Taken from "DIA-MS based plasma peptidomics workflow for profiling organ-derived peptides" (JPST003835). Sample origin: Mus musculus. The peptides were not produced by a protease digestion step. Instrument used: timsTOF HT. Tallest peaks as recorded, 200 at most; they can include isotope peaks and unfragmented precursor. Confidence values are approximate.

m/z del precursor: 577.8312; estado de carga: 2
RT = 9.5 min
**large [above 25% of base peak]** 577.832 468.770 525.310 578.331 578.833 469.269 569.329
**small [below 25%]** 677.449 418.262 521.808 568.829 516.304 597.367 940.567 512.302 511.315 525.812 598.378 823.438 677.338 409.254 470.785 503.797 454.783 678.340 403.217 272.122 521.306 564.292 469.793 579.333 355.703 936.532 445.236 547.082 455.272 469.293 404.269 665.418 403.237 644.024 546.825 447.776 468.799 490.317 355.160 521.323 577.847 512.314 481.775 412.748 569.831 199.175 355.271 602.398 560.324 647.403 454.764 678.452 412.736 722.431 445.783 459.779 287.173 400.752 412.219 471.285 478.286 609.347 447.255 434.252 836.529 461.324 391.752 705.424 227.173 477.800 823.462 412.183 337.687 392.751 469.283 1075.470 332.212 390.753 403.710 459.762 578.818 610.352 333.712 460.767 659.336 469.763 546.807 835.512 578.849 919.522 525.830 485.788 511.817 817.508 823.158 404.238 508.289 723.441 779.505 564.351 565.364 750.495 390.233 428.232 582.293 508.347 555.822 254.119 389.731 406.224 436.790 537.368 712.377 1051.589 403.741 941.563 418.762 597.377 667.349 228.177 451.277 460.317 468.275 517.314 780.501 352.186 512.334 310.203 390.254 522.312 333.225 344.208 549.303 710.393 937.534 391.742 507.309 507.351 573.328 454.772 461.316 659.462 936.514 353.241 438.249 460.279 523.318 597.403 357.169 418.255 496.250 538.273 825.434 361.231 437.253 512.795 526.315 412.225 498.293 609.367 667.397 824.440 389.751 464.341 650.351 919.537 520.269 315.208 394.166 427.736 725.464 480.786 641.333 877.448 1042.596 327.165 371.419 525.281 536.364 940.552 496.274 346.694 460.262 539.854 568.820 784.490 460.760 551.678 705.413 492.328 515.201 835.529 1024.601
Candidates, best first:
1. [+42.0106]-ATGTGKHKLLS (99%)
Modifications: acetylation on the N-terminus
Elemental formula: C50H87N15O16
Bond coverage: 10 of 10
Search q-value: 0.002
Source protein: Bromodomain-containing protein 8 (Brd8, Q8R3B7)
Protein positions: 2-12
Organism: Mus musculus
Order not shown by the fragments: none
Peak annotations: 332.212: y3 | 460.317: y4 | 597.367: y5 | 725.464: y6 | 391.752: y7(2+) | 940.567: y9 | 470.785: y9(2+) | 521.306: y10(2+) | 272.122: b3 | 823.438: b8 | 412.219: b8(2+) | 936.532: b9 | 468.770: b9(2+) | 525.310: b10(2+) | 512.302: y10-H2O(2+) | 512.795: y10-NH3(2+) | 254.119: b3-H2O | 355.160: b4-H2O | 412.183: b5-H2O | 677.338: b7-H2O | 403.217: b8-H2O(2+) | 403.710: b8-NH3(2+) | 459.762: b9-H2O(2+) | 516.304: b10-H2O(2+) | 568.829: prec-H2O(2+) | 577.832: prec(2+) | 287.173: internal TGK | 355.271: internal KLL | 451.277: internal GKHK | 492.328: internal HKLL | 460.262: b9-H2O(2+)+i | 460.760: b9-H2O(2+)+2i | 469.269: b9(2+)+i | 471.285: y9(2+)+i | 525.812: b10(2+)+i | 526.315: b10(2+)+2i | 569.329: prec-H2O(2+)+i | 569.831: prec-H2O(2+)+2i | 578.331: prec(2+)+i | 578.833: prec(2+)+2i | 579.333: prec(2+)+3i | 824.440: b8+i | 937.534: b9+i | 941.563: y9+i